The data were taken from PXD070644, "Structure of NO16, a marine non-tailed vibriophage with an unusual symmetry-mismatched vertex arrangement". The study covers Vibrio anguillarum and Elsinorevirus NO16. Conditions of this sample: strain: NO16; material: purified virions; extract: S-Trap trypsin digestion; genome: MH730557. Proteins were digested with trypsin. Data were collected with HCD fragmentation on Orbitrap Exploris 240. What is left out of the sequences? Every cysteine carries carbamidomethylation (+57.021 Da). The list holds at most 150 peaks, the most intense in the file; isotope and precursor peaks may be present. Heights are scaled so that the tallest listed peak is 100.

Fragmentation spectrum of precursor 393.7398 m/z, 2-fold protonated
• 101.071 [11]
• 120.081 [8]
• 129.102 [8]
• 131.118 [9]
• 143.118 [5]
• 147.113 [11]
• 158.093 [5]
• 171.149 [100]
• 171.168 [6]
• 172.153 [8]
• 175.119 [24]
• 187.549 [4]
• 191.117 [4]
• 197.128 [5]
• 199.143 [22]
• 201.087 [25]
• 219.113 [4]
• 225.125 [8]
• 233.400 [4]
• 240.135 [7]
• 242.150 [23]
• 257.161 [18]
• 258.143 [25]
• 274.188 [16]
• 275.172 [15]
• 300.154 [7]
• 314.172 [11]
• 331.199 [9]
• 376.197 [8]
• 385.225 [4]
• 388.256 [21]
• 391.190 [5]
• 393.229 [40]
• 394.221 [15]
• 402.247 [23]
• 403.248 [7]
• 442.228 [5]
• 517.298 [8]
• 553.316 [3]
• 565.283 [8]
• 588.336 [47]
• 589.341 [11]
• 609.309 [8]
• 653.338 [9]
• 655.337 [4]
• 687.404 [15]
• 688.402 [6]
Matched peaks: 147.113 y1 | 275.172 y2 | 388.256 y3 | 517.298 y4 | 588.336 y5 | 687.404 y6 | 199.143 b2 | 129.102 y1-H2O | 257.161 y2-H2O | 258.143 y2-NH3 | 171.149 a2 | 385.225 precursor-NH3(2+) | 201.087 int(AE) | 242.150 int(LQ) | 300.154 int(VAE) | 314.172 int(AEL) | 442.228 int(AELQ) | 101.071 immonium Q | 172.153 a2+i | 589.341 y5+i | 688.402 y6+i
Candidates, best first:
1) VVAELQK 0.99
Monoisotopic mass: 785.4647 Da; Precursor error: +0.4 ppm; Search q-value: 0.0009; Measured neutral mass: 785.465 Da; Order not fixed by the main ion series: none